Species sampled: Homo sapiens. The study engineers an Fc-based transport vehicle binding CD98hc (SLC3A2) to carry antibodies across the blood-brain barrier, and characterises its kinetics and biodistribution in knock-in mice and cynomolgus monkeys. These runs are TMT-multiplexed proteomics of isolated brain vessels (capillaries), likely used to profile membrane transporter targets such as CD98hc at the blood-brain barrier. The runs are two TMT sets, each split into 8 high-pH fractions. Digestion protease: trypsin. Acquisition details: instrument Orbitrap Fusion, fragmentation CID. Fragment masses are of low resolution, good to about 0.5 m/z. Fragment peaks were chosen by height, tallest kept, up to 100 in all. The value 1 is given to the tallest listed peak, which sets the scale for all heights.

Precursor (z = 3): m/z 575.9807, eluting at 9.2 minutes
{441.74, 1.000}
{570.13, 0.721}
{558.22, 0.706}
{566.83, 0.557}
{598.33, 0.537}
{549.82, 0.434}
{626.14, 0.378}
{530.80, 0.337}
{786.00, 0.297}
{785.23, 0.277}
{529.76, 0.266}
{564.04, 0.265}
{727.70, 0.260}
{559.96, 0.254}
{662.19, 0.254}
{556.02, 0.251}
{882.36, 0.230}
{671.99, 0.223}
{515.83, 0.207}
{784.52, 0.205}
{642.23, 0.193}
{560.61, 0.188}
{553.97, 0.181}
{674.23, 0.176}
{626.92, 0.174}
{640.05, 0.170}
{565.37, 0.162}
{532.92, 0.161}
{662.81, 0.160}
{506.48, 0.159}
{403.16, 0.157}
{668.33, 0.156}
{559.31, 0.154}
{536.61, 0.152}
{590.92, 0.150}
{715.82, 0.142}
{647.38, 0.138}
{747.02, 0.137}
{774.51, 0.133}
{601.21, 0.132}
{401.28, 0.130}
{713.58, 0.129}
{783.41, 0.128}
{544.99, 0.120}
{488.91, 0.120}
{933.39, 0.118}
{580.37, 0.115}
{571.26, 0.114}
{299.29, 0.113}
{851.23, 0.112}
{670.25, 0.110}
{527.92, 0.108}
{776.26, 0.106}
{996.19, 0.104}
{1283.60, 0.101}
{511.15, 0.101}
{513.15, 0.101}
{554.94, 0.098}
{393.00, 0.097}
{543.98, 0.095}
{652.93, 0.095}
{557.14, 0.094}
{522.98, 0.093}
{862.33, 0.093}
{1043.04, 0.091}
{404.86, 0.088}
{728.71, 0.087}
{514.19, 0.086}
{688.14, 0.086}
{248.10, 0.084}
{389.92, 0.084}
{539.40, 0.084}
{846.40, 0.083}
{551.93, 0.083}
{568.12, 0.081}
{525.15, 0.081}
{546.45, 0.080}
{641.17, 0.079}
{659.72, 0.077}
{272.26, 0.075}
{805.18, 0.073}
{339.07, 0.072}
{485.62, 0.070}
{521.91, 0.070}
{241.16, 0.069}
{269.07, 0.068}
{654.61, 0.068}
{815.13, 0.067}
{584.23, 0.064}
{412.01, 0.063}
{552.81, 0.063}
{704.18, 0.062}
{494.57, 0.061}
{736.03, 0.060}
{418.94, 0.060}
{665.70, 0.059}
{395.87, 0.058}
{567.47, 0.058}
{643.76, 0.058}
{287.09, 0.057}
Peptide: (+229.16)-GRPGPVAGHHQMPR - 0.99
Modified residues: a TMT 6/10/11-plex tag on the N-terminus; Theoretical neutral mass: 1724.9208 Da; Bonds covered: 9 of 13; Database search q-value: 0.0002; Protein: Protein transport protein Sec31A (SEC31A, O94979); Species: Homo sapiens
Explained peaks:
272.26  y2
403.16  y3
668.33  y5
862.33  y7
933.39  y8
565.37  y10 2+
1283.60  y12
642.23  y12 2+
287.09  b1
299.29  b4 2+
529.76  b9 2+
598.33  b10 2+
580.37  b4-NH3
570.13  prec-H2O 3+